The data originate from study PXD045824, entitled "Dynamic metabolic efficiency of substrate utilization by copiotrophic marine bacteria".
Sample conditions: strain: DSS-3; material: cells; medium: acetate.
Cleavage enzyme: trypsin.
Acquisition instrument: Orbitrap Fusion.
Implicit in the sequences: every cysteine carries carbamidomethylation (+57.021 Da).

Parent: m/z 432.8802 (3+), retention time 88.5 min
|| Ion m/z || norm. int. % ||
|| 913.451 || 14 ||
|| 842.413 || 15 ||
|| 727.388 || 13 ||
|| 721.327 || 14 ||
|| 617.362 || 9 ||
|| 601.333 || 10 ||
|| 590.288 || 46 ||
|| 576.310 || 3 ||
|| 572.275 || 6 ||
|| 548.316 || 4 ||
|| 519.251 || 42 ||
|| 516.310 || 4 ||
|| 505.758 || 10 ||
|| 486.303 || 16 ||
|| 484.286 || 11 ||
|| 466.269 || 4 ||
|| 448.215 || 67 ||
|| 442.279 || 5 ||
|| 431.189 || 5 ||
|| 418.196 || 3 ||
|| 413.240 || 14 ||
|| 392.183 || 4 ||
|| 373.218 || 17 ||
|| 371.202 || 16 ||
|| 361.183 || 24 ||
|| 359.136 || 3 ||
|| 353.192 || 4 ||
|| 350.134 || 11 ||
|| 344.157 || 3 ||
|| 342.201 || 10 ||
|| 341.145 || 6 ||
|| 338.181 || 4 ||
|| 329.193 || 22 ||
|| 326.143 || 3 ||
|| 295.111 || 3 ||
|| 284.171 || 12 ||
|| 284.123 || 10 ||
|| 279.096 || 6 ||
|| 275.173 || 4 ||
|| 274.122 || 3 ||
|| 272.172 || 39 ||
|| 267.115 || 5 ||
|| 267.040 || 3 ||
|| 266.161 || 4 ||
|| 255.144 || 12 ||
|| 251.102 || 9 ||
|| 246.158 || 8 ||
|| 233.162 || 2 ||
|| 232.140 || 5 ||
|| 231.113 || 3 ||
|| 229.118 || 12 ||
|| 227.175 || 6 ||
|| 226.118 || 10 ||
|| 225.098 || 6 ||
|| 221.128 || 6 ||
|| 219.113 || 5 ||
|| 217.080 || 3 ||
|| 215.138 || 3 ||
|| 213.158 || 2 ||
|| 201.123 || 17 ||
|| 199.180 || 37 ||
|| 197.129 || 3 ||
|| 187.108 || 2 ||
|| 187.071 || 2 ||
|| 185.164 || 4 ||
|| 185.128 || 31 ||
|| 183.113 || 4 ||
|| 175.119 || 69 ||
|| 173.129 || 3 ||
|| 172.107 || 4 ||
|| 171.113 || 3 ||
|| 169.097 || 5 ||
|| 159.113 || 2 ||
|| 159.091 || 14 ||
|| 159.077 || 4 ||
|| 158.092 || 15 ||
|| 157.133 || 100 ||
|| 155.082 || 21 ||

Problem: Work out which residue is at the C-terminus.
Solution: Arginine (R).

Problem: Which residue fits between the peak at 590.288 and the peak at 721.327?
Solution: Peak-to-peak difference 131.039; matches methionine (M), residue mass 131.040.

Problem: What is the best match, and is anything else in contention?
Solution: ALLDYMAASGER (0.99)

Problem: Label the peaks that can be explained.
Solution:
m/z 157.13: a2+
m/z 175.12: y1+
m/z 448.22: y4+
m/z 590.29: y6+
m/z 519.25: y5+
m/z 199.18: LL-CO internal
m/z 185.13: b2+
m/z 361.18: y3+
m/z 201.12: LD-CO internal
m/z 158.09: y1-NH3+
m/z 413.24: b4+
m/z 721.33: y7+
m/z 229.12: LD internal
m/z 342.20: LLD internal
m/z 251.10: DY-CO internal
m/z 279.10: DY internal
m/z 572.28: y6-H2O+
m/z 227.18: LL internal
m/z 431.19: y4-NH3+
m/z 267.12: YM-CO internal
m/z 159.08: AS internal
m/z 392.18: LDY internal
m/z 274.12: MAA internal
m/z 295.11: YM internal
m/z 344.16: y3-NH3+
m/z 187.07: GE internal

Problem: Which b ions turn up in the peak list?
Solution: b2 and b4.

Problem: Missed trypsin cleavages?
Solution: None were missed.

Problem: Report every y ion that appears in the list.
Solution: y1, y3, y4, y5, y6 and y7.

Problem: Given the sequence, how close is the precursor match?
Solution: The calculated value is m/z 432.8799, and the resulting error is +0.6 ppm.